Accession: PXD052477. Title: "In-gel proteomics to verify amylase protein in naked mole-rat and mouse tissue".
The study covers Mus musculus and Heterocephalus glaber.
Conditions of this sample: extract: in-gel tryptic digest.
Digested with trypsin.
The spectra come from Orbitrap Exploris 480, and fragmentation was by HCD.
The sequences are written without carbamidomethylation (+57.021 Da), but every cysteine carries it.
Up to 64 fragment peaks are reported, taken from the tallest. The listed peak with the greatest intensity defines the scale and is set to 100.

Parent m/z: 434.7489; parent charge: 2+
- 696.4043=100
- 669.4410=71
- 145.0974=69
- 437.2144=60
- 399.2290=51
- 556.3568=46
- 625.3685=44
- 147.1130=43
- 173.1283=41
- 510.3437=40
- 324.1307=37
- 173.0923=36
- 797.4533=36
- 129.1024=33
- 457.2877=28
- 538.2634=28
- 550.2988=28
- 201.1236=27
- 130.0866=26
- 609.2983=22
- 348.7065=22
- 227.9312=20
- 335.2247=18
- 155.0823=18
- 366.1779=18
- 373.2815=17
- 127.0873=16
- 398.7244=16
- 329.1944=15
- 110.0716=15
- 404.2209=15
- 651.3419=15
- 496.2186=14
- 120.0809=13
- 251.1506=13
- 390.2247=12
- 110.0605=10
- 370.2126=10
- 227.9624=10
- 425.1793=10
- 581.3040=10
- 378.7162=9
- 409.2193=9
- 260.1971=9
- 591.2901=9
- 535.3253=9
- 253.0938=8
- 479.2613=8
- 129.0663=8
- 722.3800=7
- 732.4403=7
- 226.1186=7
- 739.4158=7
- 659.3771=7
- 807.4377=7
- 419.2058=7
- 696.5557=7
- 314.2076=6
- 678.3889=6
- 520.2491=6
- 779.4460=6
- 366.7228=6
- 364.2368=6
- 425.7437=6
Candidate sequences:
1. ATADHLIK 0.99
Modified residues: none | Molecular formula: C38H65N11O12 | Monoisotopic mass: 867.4814 Da | Precursor mass error: +2.1 ppm | Explained intensity: 61% | Bonds covered: 7 of 7 | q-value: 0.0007
Peak annotations:
* 110.0716 = H immonium
* 129.1024 = y1-18
* 130.0866 = y1-17
* 145.0974 = a2
* 147.1130 = y1
* 155.0823 = b2-18
* 173.0923 = b2
* 226.1186 = b3-18
* 251.1506 = internal HL
* 253.0938 = internal DH
* 260.1971 = y2
* 324.1307 = internal ADH
* 348.7065 = y6^2
* 364.2368 = internal HLI
* 366.1779 = internal DHL
* 373.2815 = y3
* 390.2247 = y7-18^2
* 399.2290 = y7^2
* 425.1793 = internal TADH
* 425.7437 = parent-18^2
* 437.2144 = internal ADHL
* 479.2613 = internal DHLI
* 496.2186 = b5
* 510.3437 = y4
* 581.3040 = a6
* 591.2901 = b6-18
* 609.2983 = b6
* 625.3685 = y5
* 678.3889 = y6-18
* 696.4043 = y6
* 722.3800 = b7
* 779.4460 = y7-18
* 797.4533 = y7
Probably mixed in: TVIVKGPR (2+), giving b2 201.1236, b3 314.2076, y3 329.1944, y4 457.2877, y5 556.3568, y6 669.4410